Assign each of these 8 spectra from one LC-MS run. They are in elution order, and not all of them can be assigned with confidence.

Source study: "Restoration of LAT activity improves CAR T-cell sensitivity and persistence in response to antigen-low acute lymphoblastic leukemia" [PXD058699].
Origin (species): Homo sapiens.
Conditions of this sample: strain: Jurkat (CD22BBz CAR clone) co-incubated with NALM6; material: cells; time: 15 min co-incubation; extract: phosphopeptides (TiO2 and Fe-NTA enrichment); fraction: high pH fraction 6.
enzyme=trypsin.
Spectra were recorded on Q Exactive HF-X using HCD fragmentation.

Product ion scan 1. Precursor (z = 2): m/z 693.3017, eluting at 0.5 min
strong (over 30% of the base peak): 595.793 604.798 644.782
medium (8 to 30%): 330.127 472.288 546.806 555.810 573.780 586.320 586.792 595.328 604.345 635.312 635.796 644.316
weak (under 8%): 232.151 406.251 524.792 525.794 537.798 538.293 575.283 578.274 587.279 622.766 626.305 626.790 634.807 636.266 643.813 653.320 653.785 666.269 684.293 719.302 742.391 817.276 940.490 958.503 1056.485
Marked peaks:
ion	m/z
y3 +PQR[+6.0201]	406.251
y5 +PT	604.345
y9	1056.485
b2 +R[+6.0201]S[+79.9663]	330.127
y9-98	958.503
b2-98	232.151
prec-98^2+	644.316
prec-18^2+	684.293
Best candidate: R[+6.0201]S[+79.9663]PTSS[+79.9663]PTPQR[+6.0201] 0.25

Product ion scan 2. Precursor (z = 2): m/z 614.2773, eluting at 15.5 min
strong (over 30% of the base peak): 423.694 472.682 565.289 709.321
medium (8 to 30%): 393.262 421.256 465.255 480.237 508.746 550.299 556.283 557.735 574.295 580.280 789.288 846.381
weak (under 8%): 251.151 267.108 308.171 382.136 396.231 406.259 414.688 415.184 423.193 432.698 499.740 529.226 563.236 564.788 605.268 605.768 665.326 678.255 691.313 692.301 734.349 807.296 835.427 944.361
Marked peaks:
ion	m/z
y3 +TNR[+6.0201]	396.231
y5 +DS[+79.9663]	678.255
y6 +E	807.296
y7 +H	944.361
y7^2+	472.682
y8^2+ +I	529.226
y9^2+ +G	557.735
b4	421.256
b5 +E	550.299
b6 +D	665.326
y4-98	465.255
y5-98	580.280
y6-98	709.321
y6-18	789.288
y7-98	846.381
y7-98^2+	423.694
y8-98^2+	480.237
y9-98^2+	508.746
b7-98	734.349
a4	393.262
prec-98^2+	565.289
prec-18^2+	605.268
prec-17^2+	605.768
internal IH	251.151
internal HE	267.108
internal GIH	308.171
internal HED	382.136
Best candidate: LGIHEDS[+79.9663]TNR[+6.0201] 0.98

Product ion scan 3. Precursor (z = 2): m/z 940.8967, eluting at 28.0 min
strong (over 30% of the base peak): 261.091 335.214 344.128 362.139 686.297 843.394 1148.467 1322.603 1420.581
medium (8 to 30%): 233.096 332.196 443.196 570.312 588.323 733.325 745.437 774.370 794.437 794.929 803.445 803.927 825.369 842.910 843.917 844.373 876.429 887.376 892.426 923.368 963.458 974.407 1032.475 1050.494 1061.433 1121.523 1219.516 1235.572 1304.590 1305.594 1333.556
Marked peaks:
ion	m/z
y3 +PGR[+6.0201]	335.214
y6 +PSS[+79.9663]	686.297
y8 +SN	887.376
y9 +S	974.407
y10 +S	1061.433
y11 +S	1148.467
y12 +A	1219.516
y13 +N	1333.556
y14 +S	1420.581
b2 +ME	261.091
b3 +T	362.139
b7	733.325
y6-98	588.323
y9-98	876.429
y10-98	963.458
y11-98	1050.494
y12-98	1121.523
y13-98	1235.572
y14-98	1322.603
b3-18	344.128
b4-18	443.196
a2	233.096
Best candidate: METVSNASSSSNPSS[+79.9663]PGR[+6.0201] 0.95

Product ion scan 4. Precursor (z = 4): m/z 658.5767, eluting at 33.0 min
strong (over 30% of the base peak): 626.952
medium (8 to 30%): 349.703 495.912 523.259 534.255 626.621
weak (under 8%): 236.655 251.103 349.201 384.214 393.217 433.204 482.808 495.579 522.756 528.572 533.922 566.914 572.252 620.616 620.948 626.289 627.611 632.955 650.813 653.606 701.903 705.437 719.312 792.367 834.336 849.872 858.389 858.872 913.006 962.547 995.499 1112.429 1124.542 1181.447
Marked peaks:
ion	m/z
y6	705.437
y8^2+ +PR[+6.0201]	482.808
b10^2+	522.756
b16^2+	834.336
y13-98^2+	701.903
y17-98^2+	913.006
Best candidate: NGGELTHPTHSPGQSS[+79.9663]PR[+6.0201]PVISQR[+6.0201] 0.40; alternatively NGGELTHPTHSPGQS[+79.9663]SPR[+6.0201]PVISQR[+6.0201] 0.05; alternatively NGGELTHPTHS[+79.9663]PGQSSPR[+6.0201]PVISQR[+6.0201] 0.05
The doubt is over which residue is modified.

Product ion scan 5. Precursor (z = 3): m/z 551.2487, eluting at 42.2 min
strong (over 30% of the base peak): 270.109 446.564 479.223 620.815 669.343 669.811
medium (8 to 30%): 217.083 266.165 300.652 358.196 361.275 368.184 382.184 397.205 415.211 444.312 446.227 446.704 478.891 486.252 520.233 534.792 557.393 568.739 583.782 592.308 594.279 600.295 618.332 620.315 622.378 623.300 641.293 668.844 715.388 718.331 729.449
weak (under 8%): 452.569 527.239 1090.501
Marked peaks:
ion	m/z
y2 +DK[+4.0251]	266.165
y3 +M	397.205
y5 +PE	623.300
y8^2+ +TR[+6.0201]S[+79.9663]	527.239
y9^2+ +L	583.782
y10^2+ +D	641.293
y11^2+ +G	669.811
y12^2+ +P	718.331
y12^3+	479.223
b2 +ES	217.083
y9-98^2+	534.792
y10-98^2+	592.308
y11-98^2+	620.815
y12-98^2+	669.343
internal PGD	270.109
Best candidate: ESPGDLTR[+6.0201]S[+79.9663]PEMDK[+4.0251] 0.80; alternatively ESPGDLT[+79.9663]R[+6.0201]SPEMDK[+4.0251] 0.15
The doubt is over which residue is modified.

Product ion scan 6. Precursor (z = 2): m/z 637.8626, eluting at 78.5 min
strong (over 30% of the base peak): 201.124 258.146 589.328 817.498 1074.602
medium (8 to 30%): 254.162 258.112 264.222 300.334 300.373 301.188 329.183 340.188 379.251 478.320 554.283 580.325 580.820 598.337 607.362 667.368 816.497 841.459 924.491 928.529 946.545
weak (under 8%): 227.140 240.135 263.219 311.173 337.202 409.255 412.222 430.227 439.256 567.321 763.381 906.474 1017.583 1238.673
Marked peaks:
ion	m/z
y2 +LK[+4.0251]	264.222
y3 +D	379.251
y4 +V	478.320
y5 +E	607.362
y7 +PL	817.498
y7^2+	409.255
y8 +E	946.545
y9 +A	1017.583
y10 +G	1074.602
b2 +SL	201.124
b3 +G	258.146
b4 +A	329.183
y8-18	928.529
b3-18	240.135
b4-18	311.173
a4	301.188
internal GAE	258.112
internal EPL	340.188
internal PLEV	439.256
internal PLEVD	554.283
internal PLEVDL	667.368
Best candidate: SLGAEPLEVDLK[+4.0251] 0.99

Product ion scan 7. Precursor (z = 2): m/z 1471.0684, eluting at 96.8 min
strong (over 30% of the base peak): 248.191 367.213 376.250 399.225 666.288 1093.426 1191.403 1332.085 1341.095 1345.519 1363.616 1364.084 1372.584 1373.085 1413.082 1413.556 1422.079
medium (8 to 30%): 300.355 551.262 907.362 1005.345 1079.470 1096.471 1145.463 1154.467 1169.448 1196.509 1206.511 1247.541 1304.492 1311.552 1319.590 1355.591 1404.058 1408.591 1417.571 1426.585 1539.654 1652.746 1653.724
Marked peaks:
ion	m/z
y3 +SEK[+4.0251]	367.213
b10	1196.509
b11 +D	1311.552
b12 +D	1426.585
b13 +I	1539.654
b14 +L	1652.746
y5-98	551.262
y6-98	666.288
y9-98	1005.345
y11-98	1191.403
y12-98	1304.492
y13-98	1417.571
b9-18	1079.470
b12-18	1408.591
prec-98^2+	1422.079
internal DILG	399.225
Best candidate: EDLESM[+15.9949]DK[+4.0251]EVDDILGEGS[+79.9663]DDS[+79.9663]DSEK[+4.0251] 0.90

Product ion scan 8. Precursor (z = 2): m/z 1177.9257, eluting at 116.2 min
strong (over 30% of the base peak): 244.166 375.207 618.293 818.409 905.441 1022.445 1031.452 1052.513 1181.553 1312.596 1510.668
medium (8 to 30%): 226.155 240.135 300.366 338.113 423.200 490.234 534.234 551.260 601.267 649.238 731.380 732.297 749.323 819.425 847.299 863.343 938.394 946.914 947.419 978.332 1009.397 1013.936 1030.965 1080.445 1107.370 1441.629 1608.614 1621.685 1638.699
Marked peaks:
ion	m/z
y2 +PK	244.166
y3 +M	375.207
y4 +D	490.234
y5 +Q	618.293
y6 +L	731.380
y7 +S	818.409
y8 +S	905.441
y9 +F	1052.513
y10 +E	1181.553
y11 +M	1312.596
y12 +E	1441.629
b3 +S[+79.9663]VA	338.113
y2-18	226.155
y5-17	601.267
y13-98	1510.668
b3-98	240.135
b6-98	649.238
Best candidate: S[+79.9663]VAS[+79.9663]NQS[+79.9663]EMEFSSLQDMPK 0.90